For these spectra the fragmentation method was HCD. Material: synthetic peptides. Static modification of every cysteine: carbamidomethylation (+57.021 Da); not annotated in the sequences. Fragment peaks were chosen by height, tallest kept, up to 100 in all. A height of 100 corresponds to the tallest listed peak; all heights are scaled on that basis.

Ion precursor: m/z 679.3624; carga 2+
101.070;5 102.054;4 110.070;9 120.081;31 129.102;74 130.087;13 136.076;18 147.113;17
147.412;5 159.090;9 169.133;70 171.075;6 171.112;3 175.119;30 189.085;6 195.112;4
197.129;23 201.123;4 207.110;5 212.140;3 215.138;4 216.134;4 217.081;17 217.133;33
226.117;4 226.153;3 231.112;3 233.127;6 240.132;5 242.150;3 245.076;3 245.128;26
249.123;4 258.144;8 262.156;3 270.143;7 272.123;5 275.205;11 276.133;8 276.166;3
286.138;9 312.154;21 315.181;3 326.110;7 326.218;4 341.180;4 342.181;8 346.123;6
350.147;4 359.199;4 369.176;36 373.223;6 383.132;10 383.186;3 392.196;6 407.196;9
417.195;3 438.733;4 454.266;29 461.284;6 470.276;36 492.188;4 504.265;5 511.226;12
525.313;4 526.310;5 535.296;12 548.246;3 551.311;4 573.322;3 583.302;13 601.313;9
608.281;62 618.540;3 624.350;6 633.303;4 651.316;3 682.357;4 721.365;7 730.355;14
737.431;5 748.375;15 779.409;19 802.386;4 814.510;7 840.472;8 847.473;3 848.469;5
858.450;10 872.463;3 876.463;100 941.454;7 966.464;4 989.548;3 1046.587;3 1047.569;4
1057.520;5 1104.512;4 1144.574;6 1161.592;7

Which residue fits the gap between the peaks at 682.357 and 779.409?
The gap amounts to 97.052; the matching residue is proline (P) at residue mass 97.053.

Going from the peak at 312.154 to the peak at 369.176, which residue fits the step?
The peaks are 57.022 apart, matching glycine (G) with residue mass 57.021.

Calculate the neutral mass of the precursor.
1356.710 Da = 2 × (m/z − 1.00728).

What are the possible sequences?
#1 PVDGLPPFKMEK | 0.99

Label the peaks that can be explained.
147.113 is y1; 407.196 is y3; 535.296 is y4; 682.357 is y5; 779.409 is y6; 876.463 is y7; 438.733 is y7²⁺; 989.548 is y8; 1161.592 is y10; 197.129 is b2; 312.154 is b3; 369.176 is b4; 129.102 is y1-H2O; 130.087 is y1-NH3; 258.144 is y2-H2O; 858.450 is y7-H2O; 1144.574 is y10-NH3; 169.133 is a2; 341.180 is a4; 272.123 is internal VDG; 286.138 is internal DGL; 342.181 is internal PPF; 373.223 is internal PFK; 470.276 is internal PPFK; 504.265 is internal PFKM; 601.313 is internal PPFKM; 633.303 is internal PFKME; 730.355 is internal PPFKME; 102.054 is Imm-E; 120.081 is Imm-F

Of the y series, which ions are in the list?
y1, y3, y4, y5, y6, y7, y8 and y10.